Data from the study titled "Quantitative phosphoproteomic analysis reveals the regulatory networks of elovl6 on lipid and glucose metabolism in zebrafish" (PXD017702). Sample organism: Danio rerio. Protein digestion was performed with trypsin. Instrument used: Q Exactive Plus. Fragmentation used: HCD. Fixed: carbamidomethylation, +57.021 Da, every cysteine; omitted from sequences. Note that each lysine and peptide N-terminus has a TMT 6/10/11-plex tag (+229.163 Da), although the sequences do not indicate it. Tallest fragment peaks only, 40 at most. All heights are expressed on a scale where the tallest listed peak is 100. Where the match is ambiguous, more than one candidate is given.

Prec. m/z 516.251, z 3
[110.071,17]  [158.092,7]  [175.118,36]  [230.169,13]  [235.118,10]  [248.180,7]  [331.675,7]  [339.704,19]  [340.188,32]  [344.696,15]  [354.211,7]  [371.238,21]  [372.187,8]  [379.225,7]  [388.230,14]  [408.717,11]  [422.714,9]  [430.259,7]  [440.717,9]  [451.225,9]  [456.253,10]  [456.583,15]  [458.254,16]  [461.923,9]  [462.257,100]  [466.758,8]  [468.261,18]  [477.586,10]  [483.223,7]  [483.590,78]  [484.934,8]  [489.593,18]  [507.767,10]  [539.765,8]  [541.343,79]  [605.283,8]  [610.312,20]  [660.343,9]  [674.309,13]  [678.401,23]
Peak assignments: 175.118 -> y1 +R, 371.238 -> y3 +PV, 541.343 -> y5 +GL, 678.401 -> y6 +H, 339.704 -> y6++, 388.230 -> y7++ +P, 458.254 -> b2 +NN, 605.283 -> b3 +M[Oxidation], 158.092 -> y1-NH3, 354.211 -> y3-NH3, 674.309 -> b4-H3PO4, 483.223 -> b7-H3PO4++, 539.765 -> b8-H3PO4++, 430.259 -> a2, 483.590 -> prec-H3PO4+++, 235.118 -> PH internal, 110.071 -> imm H, 230.169 -> tag ion
Interpretation: NNM[Oxidation]S[Phospho]PHGLPVR (confidence 0.99)
Modified residues: oxidation on M3 and phosphorylation on S4
Molecular formula: C59[13C]4H105N19[15N]O21PS
Bond coverage: 7 of 10
Residues whose order the peaks leave open: N1-N2, G7-L8, P9-V10